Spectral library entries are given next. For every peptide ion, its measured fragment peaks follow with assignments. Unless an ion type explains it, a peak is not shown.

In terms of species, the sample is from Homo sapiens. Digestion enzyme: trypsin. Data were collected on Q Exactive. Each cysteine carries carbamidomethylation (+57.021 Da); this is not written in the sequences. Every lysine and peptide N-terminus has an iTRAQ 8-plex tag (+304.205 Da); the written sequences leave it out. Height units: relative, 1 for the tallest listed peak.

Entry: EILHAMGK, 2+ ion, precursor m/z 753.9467
102.055 (0.075) [imm(E)]; 110.072 (0.879) [imm(H)]; 406.258 (0.094) [a1]; 434.252 (1.000) [b1]; 451.314 (0.421) [y1];
508.339 (0.163) [y2]; 519.342 (0.112) [a2]; 547.337 (0.511) [b2]; 632.426 (0.080) [a3]; 639.378 (0.153) [y3];
660.421 (0.397) [b3]; 710.415 (0.215) [y4]; 797.480 (0.186) [b4]; 847.476 (0.183) [y5]; 868.514 (0.134) [b5];
960.556 (0.091) [y6]; 1073.630 (0.070) [y7]
Confidence: 0.99